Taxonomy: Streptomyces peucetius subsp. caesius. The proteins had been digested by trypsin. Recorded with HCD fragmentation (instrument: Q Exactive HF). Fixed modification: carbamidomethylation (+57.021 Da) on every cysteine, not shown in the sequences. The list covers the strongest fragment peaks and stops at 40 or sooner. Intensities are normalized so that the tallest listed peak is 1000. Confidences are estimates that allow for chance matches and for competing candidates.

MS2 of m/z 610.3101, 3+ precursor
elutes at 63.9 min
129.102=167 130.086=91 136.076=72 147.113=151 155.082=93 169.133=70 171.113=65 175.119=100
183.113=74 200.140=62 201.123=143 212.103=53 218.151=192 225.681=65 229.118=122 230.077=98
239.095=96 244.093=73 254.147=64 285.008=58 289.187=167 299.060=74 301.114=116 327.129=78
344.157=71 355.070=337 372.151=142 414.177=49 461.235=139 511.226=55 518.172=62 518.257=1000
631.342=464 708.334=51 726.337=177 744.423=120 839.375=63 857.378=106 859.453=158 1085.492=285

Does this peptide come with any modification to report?
None.

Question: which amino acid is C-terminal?
Lysine (K)

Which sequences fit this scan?
GPVGTAQDMLDLLGGDAAK
ID confidence: firm
Other contenders: none

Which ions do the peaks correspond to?
147.113: y1, 218.151: y2, 289.187: y3, 461.235: y5, 518.257: y6, 631.342: y7, 744.423: y8, 859.453: y9, 155.082: b2, 254.147: b3, 726.337: b8, 857.378: b9, 1085.492: b11, 129.102: y1-18, 130.086: y1-17, 200.140: y2-18, 201.123: y2-17, 708.334: b8-18, 839.375: b9-18, 171.113: LG internal, 229.118: LD internal, 230.077: GGD internal, 244.093: QD internal, 301.114: GGDA internal